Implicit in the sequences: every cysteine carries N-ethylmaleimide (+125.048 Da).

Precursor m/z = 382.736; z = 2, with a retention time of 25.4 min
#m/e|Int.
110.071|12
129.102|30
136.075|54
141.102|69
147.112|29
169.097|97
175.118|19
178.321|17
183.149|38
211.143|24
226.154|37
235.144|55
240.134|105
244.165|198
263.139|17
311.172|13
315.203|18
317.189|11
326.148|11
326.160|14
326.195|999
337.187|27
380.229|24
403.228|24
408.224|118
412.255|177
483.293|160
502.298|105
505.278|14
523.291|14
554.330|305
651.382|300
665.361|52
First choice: IPAAPAPK
Estimated probability: 0.99
Modified residues: none
Chemical formula: C36H61N9O9
Calculated monoisotopic mass: 763.4592 Da
Share of listed intensity explained: 87%
Species: Rhodotorula toruloides
Observed mass: 763.457 Da
Stretches of unproven order: none
Peak annotations:
  129.102 y1-H2O
  141.102 PA-CO internal
  147.112 y1
  169.097 PA internal
  183.149 a2
  211.143 b2
  226.154 y2-H2O
  240.134 PAA internal
  244.165 y2
  311.172 AAPA internal
  315.203 y3
  326.195 y7++
  337.187 PAAP internal
  408.224 PAAPA internal
  412.255 y4
  483.293 y5
  505.278 PAAPAP internal
  554.330 y6
  651.382 y7

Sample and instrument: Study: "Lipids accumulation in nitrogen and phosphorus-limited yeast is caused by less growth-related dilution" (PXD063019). Species in the dataset: Yarrowia lipolytica and Rhodotorula toruloides. The sample was digested using trypsin. Spectra were acquired by HCD fragmentation.